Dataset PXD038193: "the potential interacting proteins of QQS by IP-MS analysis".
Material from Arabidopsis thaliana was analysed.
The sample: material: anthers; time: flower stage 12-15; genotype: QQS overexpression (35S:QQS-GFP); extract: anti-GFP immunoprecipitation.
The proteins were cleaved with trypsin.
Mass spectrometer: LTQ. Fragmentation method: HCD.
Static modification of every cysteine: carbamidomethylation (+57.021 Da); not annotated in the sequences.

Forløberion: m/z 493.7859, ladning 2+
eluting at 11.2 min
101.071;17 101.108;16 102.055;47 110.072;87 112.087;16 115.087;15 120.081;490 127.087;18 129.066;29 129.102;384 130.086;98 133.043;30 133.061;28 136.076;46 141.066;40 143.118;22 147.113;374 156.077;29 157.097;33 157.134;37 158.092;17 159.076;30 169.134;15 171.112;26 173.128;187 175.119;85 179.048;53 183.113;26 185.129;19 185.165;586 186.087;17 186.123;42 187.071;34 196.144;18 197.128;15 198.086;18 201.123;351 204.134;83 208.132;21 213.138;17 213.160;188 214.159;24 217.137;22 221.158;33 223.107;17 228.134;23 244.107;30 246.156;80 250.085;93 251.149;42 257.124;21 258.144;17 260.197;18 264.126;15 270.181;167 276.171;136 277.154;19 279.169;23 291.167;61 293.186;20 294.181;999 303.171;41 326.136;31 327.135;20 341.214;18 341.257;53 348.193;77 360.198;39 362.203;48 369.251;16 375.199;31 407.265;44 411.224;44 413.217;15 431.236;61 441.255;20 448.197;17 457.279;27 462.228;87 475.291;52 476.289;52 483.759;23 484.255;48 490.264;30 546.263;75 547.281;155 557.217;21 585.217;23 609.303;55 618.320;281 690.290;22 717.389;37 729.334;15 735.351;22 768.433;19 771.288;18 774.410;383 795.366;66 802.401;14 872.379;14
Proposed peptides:
1) VIGVAGGAASGK [firm, 99%]
Mods: none
Formula: C42H75N13O14
Calculated monoisotopic mass: 985.5556 Da
Precursor mass error: +1.6 ppm
Share of listed intensity explained: 40%
Bond coverage: 9 of 11
Measured neutral mass: 985.557 Da
Cleavage: one end was not made by the enzyme
Stretches of unproven order: V1-I2, G7-A8
Assigned peaks: a2 = 185.165, y1-H2O = 129.102, y10 = 774.410, y1 = 147.113, y8 = 618.320, b2 = 213.160, b3 = 270.181, y7 = 547.281, y1-NH3 = 130.086, y2 = 204.134, y3 = 291.167, a4 = 341.257, y4 = 362.203, y2-H2O = 186.123, y9 = 717.389, y6 = 490.264, int(GVA) = 228.134, int(AGGA) = 257.124, int(AGG) = 186.087, immonium K = 101.108, b4 = 369.251